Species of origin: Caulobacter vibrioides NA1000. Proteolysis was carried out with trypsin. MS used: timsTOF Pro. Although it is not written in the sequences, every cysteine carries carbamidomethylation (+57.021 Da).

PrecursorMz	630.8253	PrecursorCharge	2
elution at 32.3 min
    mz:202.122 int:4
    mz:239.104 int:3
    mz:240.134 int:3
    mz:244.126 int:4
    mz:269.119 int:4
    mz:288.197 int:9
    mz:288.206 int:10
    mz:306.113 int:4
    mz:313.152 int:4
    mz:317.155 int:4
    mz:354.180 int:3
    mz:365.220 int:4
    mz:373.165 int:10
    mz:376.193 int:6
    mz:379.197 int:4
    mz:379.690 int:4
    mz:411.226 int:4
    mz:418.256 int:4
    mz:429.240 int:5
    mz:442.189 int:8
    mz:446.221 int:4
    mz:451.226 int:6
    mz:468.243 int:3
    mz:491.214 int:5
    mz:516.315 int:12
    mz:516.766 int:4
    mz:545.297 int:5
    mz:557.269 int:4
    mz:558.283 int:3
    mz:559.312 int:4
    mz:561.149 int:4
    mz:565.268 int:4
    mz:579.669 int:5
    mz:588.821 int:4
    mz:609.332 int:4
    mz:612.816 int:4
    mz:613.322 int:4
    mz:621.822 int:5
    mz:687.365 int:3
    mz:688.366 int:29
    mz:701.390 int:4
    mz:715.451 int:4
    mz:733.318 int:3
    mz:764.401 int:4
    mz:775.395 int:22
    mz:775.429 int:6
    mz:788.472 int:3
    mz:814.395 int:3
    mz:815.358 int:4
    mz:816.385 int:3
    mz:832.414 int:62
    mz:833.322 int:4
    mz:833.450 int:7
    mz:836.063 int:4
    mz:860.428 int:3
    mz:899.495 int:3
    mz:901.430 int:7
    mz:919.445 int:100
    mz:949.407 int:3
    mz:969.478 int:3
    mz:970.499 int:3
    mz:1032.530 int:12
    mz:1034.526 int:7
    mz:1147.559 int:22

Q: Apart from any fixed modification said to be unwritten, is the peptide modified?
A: No modification to report.

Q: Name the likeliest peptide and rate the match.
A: {"IDISGSGDVELR": "99%"}

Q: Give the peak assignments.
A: 288.206 y2 +LR, 516.315 y4 +VE, 688.366 y6 +GD, 775.395 y7 +S, 832.414 y8 +G, 919.445 y9 +S, 1032.530 y10 +I, 516.766 y10^2+, 1147.559 y11 +D, 429.240 b4, 613.322 y5-H2O, 379.197 y7-H2O^2+, 379.690 y7-NH3^2+, 814.395 y8-H2O, 901.430 y9-H2O, 451.226 y9-H2O^2+, 565.268 y11-H2O^2+, 411.226 b4-H2O, 468.243 b5-H2O, 621.822 p-H2O^2+

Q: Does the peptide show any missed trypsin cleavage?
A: Count: 0.

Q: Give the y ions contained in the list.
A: y2, y4, y6, y7, y8, y9, y10 and y11.